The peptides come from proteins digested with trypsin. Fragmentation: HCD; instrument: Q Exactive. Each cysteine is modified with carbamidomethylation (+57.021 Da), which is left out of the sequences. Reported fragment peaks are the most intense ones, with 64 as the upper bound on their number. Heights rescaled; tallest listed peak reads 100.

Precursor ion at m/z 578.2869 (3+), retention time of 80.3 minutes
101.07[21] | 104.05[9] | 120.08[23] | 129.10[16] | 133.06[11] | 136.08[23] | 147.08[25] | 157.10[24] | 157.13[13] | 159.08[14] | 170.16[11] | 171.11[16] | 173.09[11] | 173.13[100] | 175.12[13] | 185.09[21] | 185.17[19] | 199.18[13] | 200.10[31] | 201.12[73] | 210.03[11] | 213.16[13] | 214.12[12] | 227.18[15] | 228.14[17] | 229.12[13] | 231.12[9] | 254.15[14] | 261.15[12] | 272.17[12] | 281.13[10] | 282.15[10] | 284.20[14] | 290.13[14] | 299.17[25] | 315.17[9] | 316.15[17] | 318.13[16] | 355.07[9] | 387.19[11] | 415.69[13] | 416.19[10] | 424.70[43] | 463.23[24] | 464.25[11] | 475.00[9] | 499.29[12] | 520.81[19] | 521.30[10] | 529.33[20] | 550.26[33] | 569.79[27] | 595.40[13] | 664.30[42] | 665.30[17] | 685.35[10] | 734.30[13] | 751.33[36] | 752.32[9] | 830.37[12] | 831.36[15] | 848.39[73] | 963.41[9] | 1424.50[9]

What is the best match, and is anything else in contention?
TVAQVASLDPSNSSNSR
Confidence: secure

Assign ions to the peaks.
a2: 173.13
y8: 848.39
b2: 201.12
y8^2+: 424.70
y6: 664.30
y7: 751.33
y5: 550.26
AQ internal: 200.10
VAQ internal: 299.17
y4: 463.23
PS-28 internal: 157.10
PS internal: 185.09
imm. Q: 101.07
QV internal: 228.14
SLD internal: 316.15
VA internal: 171.11
y8-17: 831.36
b3-18: 254.15
AS internal: 159.08
y8-18^2+: 415.69
LD internal: 229.12
y7-17: 734.30
y1: 175.12
b5: 499.29
y8-18: 830.37
ASLD internal: 387.19
y8-17^2+: 416.19
y9: 963.41